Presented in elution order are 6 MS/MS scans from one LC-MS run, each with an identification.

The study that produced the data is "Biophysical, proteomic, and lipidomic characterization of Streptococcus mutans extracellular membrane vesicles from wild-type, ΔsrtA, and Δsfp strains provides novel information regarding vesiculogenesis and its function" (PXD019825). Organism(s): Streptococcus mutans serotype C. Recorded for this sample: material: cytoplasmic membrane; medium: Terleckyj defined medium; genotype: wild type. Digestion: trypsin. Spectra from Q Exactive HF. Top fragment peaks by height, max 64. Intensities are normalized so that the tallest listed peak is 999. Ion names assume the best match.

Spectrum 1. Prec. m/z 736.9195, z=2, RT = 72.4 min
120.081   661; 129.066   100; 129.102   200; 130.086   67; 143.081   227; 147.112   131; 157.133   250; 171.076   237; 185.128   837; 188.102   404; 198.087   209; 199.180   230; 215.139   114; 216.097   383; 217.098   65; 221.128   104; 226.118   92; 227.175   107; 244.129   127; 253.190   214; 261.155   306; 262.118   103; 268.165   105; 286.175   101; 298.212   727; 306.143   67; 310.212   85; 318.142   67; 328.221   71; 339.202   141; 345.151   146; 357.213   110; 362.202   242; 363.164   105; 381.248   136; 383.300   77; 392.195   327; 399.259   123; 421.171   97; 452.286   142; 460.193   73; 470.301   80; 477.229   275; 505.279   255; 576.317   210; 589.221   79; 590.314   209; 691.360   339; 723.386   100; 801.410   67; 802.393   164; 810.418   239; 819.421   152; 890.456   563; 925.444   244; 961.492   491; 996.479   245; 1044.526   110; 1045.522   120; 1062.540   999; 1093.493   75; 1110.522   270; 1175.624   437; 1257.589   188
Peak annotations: 147.112 y1 +K, 362.202 y3 +NT, 477.229 y4 +D, 590.314 y5 +L, 691.360 y6 +T, 819.421 y7 +Q, 890.456 y8 +A, 961.492 y9 +A, 1062.540 y10 +T, 1175.624 y11 +I, 185.128 b2 +LA, 298.212 b3 +I, 129.102 y1-H2O, 130.086 y1-NH3, 801.410 y7-H2O, 802.393 y7-NH3, 1044.526 y10-H2O, 1045.522 y10-NH3, 157.133 a2, 143.081 int(AA), 199.180 int(II-CO), 215.139 int(IT), 226.118 int(TAA-H2O), 227.175 int(II), 244.129 int(TAA), 268.165 int(ITA-H2O), 286.175 int(ITA), 310.212 int(IIT-H2O), 328.221 int(IIT), 357.213 int(ITAA), 399.259 int(AIIT)
ID: LAIITAAQTLDNTK
Conf.: good, 95%
Other candidates: -
Likely interfering peptide: NTFNADSFALMNK [z=2] - 216.097 b2, 261.155 y2, 363.164 b3, 392.195 y3, 505.279 y4, 576.317 y5, 723.386 y6, 810.418 y7, 925.444 y8, 996.479 y9, 1110.522 y10, 1257.589 y11

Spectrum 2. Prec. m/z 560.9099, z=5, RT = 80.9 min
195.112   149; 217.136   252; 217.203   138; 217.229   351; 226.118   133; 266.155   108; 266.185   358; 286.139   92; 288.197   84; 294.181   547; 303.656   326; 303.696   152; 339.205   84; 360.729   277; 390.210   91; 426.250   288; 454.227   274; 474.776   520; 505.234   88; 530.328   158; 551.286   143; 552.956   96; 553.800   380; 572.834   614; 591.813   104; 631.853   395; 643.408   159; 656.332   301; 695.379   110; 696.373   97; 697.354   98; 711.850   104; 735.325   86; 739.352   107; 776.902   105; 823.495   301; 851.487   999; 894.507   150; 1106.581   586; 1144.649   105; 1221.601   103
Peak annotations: 288.197 y2 +LR, 530.328 y4 +EI, 643.408 y5 +L, 894.507 y7 +NH, 1106.581 y9 +PD, 553.800 y9^2, 1221.601 y10 +D, 696.373 y12^2 +GI, 552.956 y15^3 +PPA, 360.729 b6^2, 851.487 b7 +M, 426.250 b7^2, 474.776 b8^2 +P, 1144.649 b10 +PV, 572.834 b10^2, 823.495 a7, 195.112 int(PP), 226.118 int(PAG), 286.139 int(GID), 294.181 int(PPV), 454.227 int(PAGID)
ID: RLVLTHMPPVPPAGIDPDNHLEILR
Conf.: good, 90%
Other candidates: -

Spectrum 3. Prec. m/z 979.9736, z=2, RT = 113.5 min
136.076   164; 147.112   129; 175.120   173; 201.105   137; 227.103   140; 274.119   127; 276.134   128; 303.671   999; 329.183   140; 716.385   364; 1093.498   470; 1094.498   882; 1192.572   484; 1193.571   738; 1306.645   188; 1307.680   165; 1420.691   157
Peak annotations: 175.120 y1 +R, 716.385 y6, 1093.498 y9 +DFD, 1192.572 y10 +V, 274.119 b3-H2O, 329.183 int(TNL), 136.076 imm Y
ID: GFSFTNLVDFDALYGHR
Conf.: good, 90%
Other candidates: -

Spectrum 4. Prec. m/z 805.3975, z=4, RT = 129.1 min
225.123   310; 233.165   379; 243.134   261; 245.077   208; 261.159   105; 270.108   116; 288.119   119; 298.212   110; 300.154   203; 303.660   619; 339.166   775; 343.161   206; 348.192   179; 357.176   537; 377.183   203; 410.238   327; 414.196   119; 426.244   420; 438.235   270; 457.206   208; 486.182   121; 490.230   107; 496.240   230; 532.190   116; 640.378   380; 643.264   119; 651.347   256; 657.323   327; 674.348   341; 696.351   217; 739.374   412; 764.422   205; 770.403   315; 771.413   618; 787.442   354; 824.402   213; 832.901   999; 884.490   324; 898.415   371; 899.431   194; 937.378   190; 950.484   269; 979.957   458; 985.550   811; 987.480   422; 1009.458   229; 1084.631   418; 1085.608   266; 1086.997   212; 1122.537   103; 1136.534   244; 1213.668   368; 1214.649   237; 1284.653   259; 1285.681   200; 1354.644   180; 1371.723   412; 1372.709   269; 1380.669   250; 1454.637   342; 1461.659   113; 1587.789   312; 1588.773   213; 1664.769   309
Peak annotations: 426.244 y4, 640.378 y6 +TL, 771.413 y7 +M, 884.490 y8 +L, 985.550 y9 +T, 1084.631 y10 +V, 1213.668 y11 +E, 1371.723 y13 +SA, 1587.789 y15 +SE, 261.159 b2 +FL, 490.230 b4 +ND, 674.348 b6 +LA, 787.442 b7 +L, 657.323 b6-NH3, 770.403 b7-NH3, 1284.653 b12-H2O, 233.165 a2, 270.108 int(ADT-H2O), 288.119 int(ADT), 298.212 int(LAL), 300.154 int(DLA), 343.161 int(LND), 414.196 int(NDLA)
ID: FLNDLALIADTDEAESESAEVTLMTLHAAK
Conf.: good, 90%
Other candidates: -

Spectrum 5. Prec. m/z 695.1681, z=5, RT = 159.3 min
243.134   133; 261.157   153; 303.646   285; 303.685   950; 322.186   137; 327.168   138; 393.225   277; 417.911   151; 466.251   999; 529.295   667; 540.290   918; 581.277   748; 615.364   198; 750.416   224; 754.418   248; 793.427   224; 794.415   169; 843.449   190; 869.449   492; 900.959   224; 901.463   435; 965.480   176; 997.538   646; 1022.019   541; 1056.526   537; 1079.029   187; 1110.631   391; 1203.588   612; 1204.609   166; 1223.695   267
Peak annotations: 393.225 y3 +FAR, 540.290 y4 +F, 754.418 y6 +TI, 869.449 y7 +D, 997.538 y8 +K, 1110.631 y9 +L, 1223.695 y10 +L, 750.416 y12^2 +FE, 843.449 y14^2 +AD, 900.959 y15^2 +D, 965.480 y16^2 +E, 1022.019 y17^2 +L, 529.295 b5, 1056.526 b11, 1203.588 b12 +F, 243.134 int(LE), 261.157 int(FL), 901.463 y15^2 iso1
ID: KSALELGGNDAFLILEDADFELLKDTIFFAR
Conf.: firm, 99%
Other candidates: -
Likely interfering peptide: ALHDNFSIKEGLMTTIHAYTGDQMVLDGPHR [z=5] - 322.186 b3, 466.251 y4, 581.277 y5, 793.427 y7

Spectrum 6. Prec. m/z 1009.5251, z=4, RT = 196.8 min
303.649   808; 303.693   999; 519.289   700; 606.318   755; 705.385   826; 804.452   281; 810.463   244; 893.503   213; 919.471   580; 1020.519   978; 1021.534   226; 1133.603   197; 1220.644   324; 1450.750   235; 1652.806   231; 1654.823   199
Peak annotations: 519.289 y5, 606.318 y6 +S, 705.385 y7 +V, 804.452 y8 +V, 919.471 y9 +D, 1020.519 y10 +T, 1133.603 y11 +L, 1220.644 y12 +S, 1450.750 y14 +TE, 1652.806 y16 +AM, 893.503 b9-H2O
ID: TIPQGLTSLLAFNAANSLEDNLVAMTESLTDVVSGSVTR
Conf.: good, 90%
Other candidates: -